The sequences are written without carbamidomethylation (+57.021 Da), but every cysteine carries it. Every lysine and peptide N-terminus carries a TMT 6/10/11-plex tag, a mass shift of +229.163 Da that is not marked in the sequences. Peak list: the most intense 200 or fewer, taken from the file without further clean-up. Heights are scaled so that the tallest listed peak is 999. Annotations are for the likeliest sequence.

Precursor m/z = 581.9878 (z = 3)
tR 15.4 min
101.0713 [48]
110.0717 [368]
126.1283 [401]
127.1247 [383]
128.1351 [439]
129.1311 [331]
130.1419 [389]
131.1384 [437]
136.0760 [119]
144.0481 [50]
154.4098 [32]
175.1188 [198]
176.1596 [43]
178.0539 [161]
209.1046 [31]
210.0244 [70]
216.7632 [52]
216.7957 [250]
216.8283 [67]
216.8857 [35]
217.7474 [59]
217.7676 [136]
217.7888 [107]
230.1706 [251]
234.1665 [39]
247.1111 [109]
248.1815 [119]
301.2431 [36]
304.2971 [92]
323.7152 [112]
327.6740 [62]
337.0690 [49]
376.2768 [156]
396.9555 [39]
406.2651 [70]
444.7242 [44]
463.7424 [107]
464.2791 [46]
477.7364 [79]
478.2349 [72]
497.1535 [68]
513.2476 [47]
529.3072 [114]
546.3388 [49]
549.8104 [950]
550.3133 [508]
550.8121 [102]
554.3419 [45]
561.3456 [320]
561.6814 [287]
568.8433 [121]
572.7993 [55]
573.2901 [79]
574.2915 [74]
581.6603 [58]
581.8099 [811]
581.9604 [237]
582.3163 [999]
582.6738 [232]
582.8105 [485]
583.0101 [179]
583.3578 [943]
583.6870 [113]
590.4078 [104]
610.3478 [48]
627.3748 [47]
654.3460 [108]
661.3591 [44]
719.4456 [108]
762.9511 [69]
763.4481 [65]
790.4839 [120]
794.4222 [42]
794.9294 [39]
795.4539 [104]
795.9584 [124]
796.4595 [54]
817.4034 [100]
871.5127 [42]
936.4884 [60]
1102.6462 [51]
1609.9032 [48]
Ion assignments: 376.2768 = y1 +K, 590.4078 = y3 +TI, 719.4456 = y4 +E, 790.4839 = y5 +A, 464.2791 = y6(2+) +H, 654.3460 = b4, 327.6740 = b4(2+), 817.4034 = b5 +Y, 477.7364 = b6(2+) +H, 513.2476 = b7(2+) +A, 110.0717 = H immonium, 136.0760 = Y immonium, 230.1706 = cleaved tag, 126.1283 = tag reporter, 127.1247 = tag reporter, 128.1351 = tag reporter, 129.1311 = tag reporter, 130.1419 = tag reporter, 131.1384 = tag reporter, 478.2349 = b6(2+) M+1
Top candidate: GTHEYHAETIK
Confidence: 99%
Molecular formula: C72[13C]8H124N18[15N]2O23
Precursor mass error: +3.3 ppm
Matched intensity: 30%
Bond coverage: 6 of 10
Observed mass: 1742.942 Da
Termini: one end was not made by the enzyme
Order not shown by the fragments: G1-E4, T9-I10

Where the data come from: The sample is from Rattus norvegicus. Sample details: material: adenohypophysis; multiplexed conditions: negative control and GnRH (gonadorelin) treated. Proteins were subjected to digestion with trypsin. Peptides were fragmented with HCD and the spectra were recorded on Q Exactive HF.